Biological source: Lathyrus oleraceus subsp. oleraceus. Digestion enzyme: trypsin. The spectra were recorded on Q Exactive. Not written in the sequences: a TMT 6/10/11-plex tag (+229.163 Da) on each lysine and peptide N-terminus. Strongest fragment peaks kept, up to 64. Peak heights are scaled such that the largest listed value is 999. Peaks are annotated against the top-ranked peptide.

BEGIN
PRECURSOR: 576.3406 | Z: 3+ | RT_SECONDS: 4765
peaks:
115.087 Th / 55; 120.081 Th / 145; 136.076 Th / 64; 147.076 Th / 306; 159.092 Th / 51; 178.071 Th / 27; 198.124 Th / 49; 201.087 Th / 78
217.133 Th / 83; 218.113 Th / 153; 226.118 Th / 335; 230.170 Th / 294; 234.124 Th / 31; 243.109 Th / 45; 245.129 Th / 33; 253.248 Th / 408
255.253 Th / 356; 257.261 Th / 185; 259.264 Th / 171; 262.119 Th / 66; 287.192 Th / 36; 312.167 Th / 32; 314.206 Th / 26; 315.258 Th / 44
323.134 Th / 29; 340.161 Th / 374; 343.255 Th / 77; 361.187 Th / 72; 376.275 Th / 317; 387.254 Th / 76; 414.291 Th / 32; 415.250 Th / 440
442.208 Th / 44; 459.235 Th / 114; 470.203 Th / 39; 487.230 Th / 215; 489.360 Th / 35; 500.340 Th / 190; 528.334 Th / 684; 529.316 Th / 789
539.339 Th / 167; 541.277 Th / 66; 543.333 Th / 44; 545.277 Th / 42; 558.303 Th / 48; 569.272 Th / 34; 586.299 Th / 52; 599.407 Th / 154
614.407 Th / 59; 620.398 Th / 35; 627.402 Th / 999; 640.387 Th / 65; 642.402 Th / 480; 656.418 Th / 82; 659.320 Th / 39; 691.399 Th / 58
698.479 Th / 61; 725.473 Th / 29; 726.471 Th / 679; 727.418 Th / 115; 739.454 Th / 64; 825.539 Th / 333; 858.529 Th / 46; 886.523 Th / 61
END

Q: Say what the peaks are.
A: {"y1": 147.076, "y2": 218.113, "b1": 287.192, "b2": 415.250, "b3": 528.334, "b4": 627.402, "b5": 726.471, "b6": 825.539, "y2-NH3": 201.087, "a2": 387.254, "a3": 500.340, "a4": 599.407, "a5": 698.479, "internal PQN": 340.161, "internal NFV": 361.187, "internal PQNF": 487.230, "internal PQNFV": 586.299, "immonium F": 120.081, "whole tag": 230.170}

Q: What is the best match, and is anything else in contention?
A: GQLVVVPQNFVVAQ (confidence 0.99)

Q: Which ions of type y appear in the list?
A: y1 and y2.

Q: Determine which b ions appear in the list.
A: b1, b2, b3, b4, b5 and b6.

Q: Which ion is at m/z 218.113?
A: m/z 218.113 corresponds to y2, i.e. the last 2 residues (AQ), charge 1+.